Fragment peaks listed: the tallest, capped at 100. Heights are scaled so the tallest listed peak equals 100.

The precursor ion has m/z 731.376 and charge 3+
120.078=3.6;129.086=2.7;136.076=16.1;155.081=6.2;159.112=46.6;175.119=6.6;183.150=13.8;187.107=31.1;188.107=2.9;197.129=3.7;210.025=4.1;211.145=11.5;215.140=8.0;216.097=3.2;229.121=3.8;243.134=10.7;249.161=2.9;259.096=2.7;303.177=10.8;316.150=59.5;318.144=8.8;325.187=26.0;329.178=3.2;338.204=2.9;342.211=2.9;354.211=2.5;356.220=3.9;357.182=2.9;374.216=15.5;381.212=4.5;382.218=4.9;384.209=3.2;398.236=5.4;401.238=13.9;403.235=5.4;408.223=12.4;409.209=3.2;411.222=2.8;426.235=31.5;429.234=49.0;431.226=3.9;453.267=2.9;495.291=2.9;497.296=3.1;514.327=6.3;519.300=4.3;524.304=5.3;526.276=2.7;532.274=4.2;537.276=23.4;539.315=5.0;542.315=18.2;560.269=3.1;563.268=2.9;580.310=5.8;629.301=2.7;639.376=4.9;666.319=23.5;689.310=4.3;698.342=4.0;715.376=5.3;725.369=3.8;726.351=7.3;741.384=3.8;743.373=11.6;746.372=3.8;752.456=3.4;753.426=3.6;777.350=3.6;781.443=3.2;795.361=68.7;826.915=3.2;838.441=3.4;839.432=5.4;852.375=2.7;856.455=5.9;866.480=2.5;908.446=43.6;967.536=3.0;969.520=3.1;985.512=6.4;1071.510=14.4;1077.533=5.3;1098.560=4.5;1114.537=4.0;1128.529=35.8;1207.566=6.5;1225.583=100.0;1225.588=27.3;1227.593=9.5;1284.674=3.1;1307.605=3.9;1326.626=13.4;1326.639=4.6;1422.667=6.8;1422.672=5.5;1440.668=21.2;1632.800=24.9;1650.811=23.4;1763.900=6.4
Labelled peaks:
Imm-Y: 136.076
PG internal: 155.081
a2: 159.112
y1: 175.119
IP-CO internal: 183.150
b2: 187.107
IP internal: 211.145
EI-CO internal: 215.140
NT internal: 216.097
EI internal: 243.134
y3: 303.177
b3: 316.150
PGY internal: 318.144
PLN internal: 325.187
EII-H2O internal: 338.204
EII internal: 356.220
y4: 374.216
a4: 401.238
b4-H2O: 411.222
PLNT internal: 426.235
b4: 429.234
PGYI internal: 431.226
EIIP internal: 453.267
a5: 514.327
b5-H2O: 524.304
y5: 537.276
b5: 542.315
PGYIE internal: 560.269
PLNTPG internal: 580.310
b6: 639.376
y6: 666.319
PGYIEE internal: 689.310
prec-H2O+++: 725.369
b7: 752.456
y7-H2O: 777.350
y7: 795.361
y8: 908.446
b9: 967.536
y9: 1071.510
y10: 1128.529
y11-H2O: 1207.566
y11: 1225.583
b12: 1284.674
y12: 1326.626
y13-H2O: 1422.667
y13: 1440.668
y15-H2O: 1632.800
y15: 1650.811
y16: 1763.900
Ranked matches:
  SVEIIPLNTPGYIEEYAGAR, probability 99%
Elemental formula: C99H154N24O32; Monoisotopic mass: 2191.1161 Da; Cleavages seen: 17 of 19; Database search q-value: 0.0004

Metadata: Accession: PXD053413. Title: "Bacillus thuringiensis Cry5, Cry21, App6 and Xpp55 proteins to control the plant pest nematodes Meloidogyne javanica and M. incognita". In terms of species, the sample is from Bacillus thuringiensis. Protease for the digest: trypsin. The mass spectrometer used for acquisition was TripleTOF 6600.